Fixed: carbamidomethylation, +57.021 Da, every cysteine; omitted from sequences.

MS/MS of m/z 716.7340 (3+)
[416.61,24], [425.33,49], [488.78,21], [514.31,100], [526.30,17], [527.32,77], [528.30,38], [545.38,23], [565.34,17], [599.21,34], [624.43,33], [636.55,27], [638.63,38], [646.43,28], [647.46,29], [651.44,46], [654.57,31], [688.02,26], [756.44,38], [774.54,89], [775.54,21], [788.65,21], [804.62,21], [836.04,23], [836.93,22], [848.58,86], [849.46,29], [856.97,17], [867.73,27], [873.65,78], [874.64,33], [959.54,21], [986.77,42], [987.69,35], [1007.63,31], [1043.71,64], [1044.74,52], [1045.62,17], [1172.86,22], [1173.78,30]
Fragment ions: 488.78 b9++, 545.38 y4, 636.55 b6-H2O, 638.63 b12++, 646.43 y5, 654.57 b6, 688.02 b13++, 774.54 y6, 775.54 y6 isotope, 848.58 b8, 849.46 b8 isotope, 873.65 y7, 874.64 y7 isotope, 986.77 y8, 1043.71 y9, 1044.74 y9 isotope, 1172.86 y10
ID: LAARLEGHKEGIVQTEQIR
Conf.: confident
Mods: none; Share of listed intensity explained: 48%; Bonds covered: 9 of 18; Organism: Gallus gallus

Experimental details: The sample originates from Gallus gallus. Protease used: trypsin. MS/MS acquired on LTQ Orbitrap Velos. MS2 resolution: low (0.5 m/z tolerance).